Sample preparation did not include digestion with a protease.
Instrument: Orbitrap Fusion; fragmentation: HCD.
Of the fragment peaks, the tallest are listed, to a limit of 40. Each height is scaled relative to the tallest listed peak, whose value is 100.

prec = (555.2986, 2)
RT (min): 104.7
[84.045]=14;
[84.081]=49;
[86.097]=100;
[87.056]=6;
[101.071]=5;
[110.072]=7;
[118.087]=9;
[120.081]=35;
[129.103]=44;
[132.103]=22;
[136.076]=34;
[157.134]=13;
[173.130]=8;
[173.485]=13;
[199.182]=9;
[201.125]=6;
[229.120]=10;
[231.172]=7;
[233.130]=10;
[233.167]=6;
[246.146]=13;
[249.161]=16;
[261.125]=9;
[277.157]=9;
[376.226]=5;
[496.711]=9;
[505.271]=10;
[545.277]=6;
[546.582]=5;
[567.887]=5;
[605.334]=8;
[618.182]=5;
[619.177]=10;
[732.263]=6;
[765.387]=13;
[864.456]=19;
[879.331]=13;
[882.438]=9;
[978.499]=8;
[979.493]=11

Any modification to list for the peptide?
No modification to report.

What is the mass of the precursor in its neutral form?
Mass (neutral) 1108.583 Da, computed as (m/z − 1.00728) × 2.

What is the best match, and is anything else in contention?
YLLDPYVNL - 0.99

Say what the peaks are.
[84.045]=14 ?;
[84.081]=49 ?;
[86.097]=100 immonium L/I;
[87.056]=6 immonium N;
[101.071]=5 ?;
[110.072]=7 ?;
[118.087]=9 ?;
[120.081]=35 ?;
[129.103]=44 ?;
[132.103]=22 y1;
[136.076]=34 immonium Y;
[157.134]=13 ?;
[173.130]=8 ?;
[173.485]=13 ?;
[199.182]=9 ?;
[201.125]=6 ?;
[229.120]=10 y2-NH3;
[231.172]=7 ?;
[233.130]=10 int PY-CO;
[233.167]=6 ?;
[246.146]=13 y2;
[249.161]=16 a2;
[261.125]=9 int PY;
[277.157]=9 b2;
[376.226]=5 ?;
[496.711]=9 ?;
[505.271]=10 b4;
[545.277]=6 ?;
[546.582]=5 ?;
[567.887]=5 ?;
[605.334]=8 y5;
[618.182]=5 ?;
[619.177]=10 ?;
[732.263]=6 ?;
[765.387]=13 b6;
[864.456]=19 b7;
[879.331]=13 ?;
[882.438]=9 ?;
[978.499]=8 b8;
[979.493]=11 ?

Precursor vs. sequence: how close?
The calculated m/z equals 555.2975; accordingly, the error equals +2.0 ppm.

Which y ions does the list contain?
y1, y2 and y5.